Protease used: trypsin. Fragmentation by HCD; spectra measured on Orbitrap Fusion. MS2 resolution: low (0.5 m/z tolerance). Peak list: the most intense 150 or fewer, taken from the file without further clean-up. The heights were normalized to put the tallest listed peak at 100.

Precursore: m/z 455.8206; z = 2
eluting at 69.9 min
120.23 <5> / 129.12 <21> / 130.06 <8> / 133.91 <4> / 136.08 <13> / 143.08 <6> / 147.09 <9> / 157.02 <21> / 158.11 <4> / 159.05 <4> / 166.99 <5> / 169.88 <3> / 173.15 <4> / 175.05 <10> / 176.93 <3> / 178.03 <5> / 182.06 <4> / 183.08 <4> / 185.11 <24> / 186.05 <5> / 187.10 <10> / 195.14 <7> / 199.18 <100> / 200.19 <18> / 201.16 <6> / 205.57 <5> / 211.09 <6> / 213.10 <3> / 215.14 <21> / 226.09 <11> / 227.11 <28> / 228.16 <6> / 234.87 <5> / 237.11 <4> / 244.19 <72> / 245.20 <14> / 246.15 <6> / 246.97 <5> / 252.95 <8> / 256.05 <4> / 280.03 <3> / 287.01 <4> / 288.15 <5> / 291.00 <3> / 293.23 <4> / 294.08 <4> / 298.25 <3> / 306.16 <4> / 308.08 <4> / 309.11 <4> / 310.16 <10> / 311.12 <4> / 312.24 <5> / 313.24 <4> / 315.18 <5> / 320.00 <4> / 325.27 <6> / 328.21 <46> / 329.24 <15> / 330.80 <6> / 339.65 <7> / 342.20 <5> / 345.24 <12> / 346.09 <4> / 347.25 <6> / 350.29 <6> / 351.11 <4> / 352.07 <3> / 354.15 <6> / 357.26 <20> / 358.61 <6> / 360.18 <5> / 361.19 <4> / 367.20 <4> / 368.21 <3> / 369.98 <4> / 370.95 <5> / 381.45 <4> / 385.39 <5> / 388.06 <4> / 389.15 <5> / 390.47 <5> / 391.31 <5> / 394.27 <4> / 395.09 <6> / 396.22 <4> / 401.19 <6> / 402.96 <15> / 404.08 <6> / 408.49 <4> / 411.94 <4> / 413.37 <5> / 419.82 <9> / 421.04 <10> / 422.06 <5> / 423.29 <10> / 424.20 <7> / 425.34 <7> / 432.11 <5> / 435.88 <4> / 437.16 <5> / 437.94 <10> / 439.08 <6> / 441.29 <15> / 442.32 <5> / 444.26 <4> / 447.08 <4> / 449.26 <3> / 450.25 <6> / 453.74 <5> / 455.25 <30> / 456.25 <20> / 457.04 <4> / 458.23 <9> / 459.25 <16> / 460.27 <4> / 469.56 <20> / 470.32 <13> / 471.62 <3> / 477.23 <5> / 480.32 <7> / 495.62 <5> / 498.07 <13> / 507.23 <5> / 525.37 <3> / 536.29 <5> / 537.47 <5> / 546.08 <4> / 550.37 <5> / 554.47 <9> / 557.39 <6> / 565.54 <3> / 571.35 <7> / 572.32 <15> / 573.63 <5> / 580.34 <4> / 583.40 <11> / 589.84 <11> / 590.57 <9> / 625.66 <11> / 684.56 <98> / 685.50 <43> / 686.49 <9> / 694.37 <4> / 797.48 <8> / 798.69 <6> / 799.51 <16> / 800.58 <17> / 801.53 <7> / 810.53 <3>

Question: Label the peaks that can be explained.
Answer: 147.09 y1 +K, 244.19 y2 +P, 357.26 y3 +L, 470.32 y4 +L, 583.40 y5 +L, 684.56 y6 +T, 328.21 b3 +LIT, 441.29 b4 +L, 554.47 b5 +L, 129.12 y1-18, 226.09 y2-18, 310.16 b3-18, 423.29 b4-18, 199.18 a2, 227.11 b2 or y2-17, 442.32 b4 M+1, 685.50 y6 M+1

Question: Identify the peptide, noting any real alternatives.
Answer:
1) LITLLLPK, confident

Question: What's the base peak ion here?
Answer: m/z 199.18 is identified as a2, representing the first 2 residues (LI), charge 1+, minus CO.